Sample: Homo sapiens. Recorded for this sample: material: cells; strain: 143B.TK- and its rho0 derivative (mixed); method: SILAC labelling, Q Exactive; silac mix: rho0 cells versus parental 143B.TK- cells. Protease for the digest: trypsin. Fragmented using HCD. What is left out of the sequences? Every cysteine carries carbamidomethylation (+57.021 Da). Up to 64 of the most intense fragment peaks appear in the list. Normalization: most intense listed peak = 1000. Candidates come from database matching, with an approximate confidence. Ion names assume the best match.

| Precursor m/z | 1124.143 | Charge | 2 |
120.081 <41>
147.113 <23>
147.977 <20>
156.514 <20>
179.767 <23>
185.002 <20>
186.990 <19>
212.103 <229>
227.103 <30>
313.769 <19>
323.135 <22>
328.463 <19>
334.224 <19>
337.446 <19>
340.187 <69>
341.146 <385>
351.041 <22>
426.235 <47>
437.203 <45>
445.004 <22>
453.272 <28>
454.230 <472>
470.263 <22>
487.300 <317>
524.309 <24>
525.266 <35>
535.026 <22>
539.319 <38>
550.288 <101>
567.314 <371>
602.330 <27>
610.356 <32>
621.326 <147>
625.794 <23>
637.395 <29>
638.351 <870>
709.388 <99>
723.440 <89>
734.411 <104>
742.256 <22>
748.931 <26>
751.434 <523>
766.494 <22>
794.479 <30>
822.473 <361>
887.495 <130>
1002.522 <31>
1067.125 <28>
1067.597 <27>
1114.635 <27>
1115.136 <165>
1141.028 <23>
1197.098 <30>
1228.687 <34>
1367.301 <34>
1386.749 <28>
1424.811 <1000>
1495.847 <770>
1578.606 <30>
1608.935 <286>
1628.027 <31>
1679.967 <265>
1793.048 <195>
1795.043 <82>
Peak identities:
- y1 +K, 147.113
- y4 +PSR, 487.300
- y5 +D, 602.330
- y8 +ALT, 887.495
- y9 +D, 1002.522
- y11 +LL, 1228.687
- y13 +PV, 1424.811
- y14 +A, 1495.847
- y15 +I, 1608.935
- y16 +A, 1679.967
- y17 +L, 1793.048
- b2 +NP, 212.103
- b3 +E, 341.146
- b4 +I, 454.230
- b5 +L, 567.314
- b6 +A, 638.351
- b7 +I, 751.434
- b8 +A, 822.473
- b3-H2O, 323.135
- b4-NH3, 437.203
- b5-NH3, 550.288
- b6-NH3, 621.326
- b7-NH3, 734.411
- a4, 426.235
- a5, 539.319
- a6, 610.356
- a7, 723.440
- a8, 794.479
- precursor-H2O²⁺, 1114.635
- precursor-NH3²⁺, 1115.136
- internal PE, 227.103
- internal PEI, 340.187
- internal PEIL, 453.272
- internal PEILA, 524.309
- internal PEILAI, 637.395
Top hit: NPEILAIAPVLLDALTDPSRK with an M+1 precursor (strong, 90%)
PTMs: none; Elemental formula: C101H172N26O31; Bonds covered: 13 of 20; Taxon: Homo sapiens